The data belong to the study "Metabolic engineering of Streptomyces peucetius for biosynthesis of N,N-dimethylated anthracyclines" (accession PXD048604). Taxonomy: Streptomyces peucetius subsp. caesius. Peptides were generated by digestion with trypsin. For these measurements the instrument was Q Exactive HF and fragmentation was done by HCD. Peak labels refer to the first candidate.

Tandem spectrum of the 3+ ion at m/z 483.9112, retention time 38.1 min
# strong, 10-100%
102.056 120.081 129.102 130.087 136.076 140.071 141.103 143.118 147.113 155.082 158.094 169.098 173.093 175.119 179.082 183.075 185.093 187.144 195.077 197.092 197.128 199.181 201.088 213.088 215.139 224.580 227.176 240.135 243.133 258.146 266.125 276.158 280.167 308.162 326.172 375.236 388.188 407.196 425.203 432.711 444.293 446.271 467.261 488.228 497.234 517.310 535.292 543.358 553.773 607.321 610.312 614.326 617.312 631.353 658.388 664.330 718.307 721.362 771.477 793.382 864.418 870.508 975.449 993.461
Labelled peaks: y1 147.113 | y2 276.158 | y3 407.196 | y4 535.292 | y5 664.330 | y6 793.382 | y7 864.418 | y7 2+ 432.711 | y8 993.461 | y8 2+ 497.234 | y9 2+ 553.773 | y10 2+ 610.312 | y1-H2O 129.102 | y1-NH3 130.087 | y2-H2O 258.146 | y6-H2O 2+ 388.188 | y8-H2O 975.449 | y8-H2O 2+ 488.228 | b2-H2O 213.088 | b3-H2O 326.172 | a1 102.056
Assignment: ETLLEAEEKMEK (99%)
PTMs: none
Molecular formula: C61H104N14O24S
Theoretical neutral mass: 1448.7069 Da
Precursor mass error: +3.4 ppm
Bonds covered: 10 of 11
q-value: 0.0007
Organism: Streptomyces peucetius
Specificity: one end was not made by the enzyme